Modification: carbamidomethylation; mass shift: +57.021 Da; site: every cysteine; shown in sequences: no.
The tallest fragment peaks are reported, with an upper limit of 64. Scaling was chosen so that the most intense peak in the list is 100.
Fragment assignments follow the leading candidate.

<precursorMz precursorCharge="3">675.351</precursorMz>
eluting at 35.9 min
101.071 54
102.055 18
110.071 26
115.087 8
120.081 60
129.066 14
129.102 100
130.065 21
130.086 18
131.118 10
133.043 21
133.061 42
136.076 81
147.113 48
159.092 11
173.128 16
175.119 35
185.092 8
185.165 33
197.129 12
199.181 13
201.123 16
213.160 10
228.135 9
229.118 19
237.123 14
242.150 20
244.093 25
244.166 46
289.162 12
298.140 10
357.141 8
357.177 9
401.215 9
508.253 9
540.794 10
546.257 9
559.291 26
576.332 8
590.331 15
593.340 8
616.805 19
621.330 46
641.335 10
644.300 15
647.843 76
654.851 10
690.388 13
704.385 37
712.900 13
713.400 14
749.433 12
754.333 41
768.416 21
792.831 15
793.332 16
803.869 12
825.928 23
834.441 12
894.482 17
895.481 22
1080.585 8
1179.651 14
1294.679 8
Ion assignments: y1 at 133.061; b2 at 242.150; b4 at 508.253; b5 at 621.330; b6 at 749.433; b9 at 1080.585; b9++ at 540.794; b10 at 1179.651; b10++ at 590.331; b11 at 1294.679; b11++ at 647.843; b12++ at 704.385; b13++ at 768.416; b14++ at 825.928; y2-H2O at 228.135; y2-NH3 at 229.118; y3-NH3 at 357.177; a5 at 593.340; internal-PYAVD at 546.257; Q immonium at 101.071; E immonium at 102.055; H immonium at 110.071; Y immonium at 136.076
Peptide: LQEHLKPYAVDLQDQIN
How sure: very strong, 99%
Runners-up: none
Chemical formula: C90H142N24O29
Backbone bonds with an ion: 11 of 16
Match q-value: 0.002
Protein: Apolipoprotein A-IV (Apoa4, P06728)
Residues: 131-147
Protein's organism: Mus musculus
Precursor neutral mass: 2023.031 Da

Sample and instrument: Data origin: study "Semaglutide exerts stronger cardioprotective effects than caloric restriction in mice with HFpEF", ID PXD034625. Organism of origin: Mus musculus. Sample details: material: blood plasma. The protein sample was treated with trypsin for digestion. The data were collected using HCD fragmentation.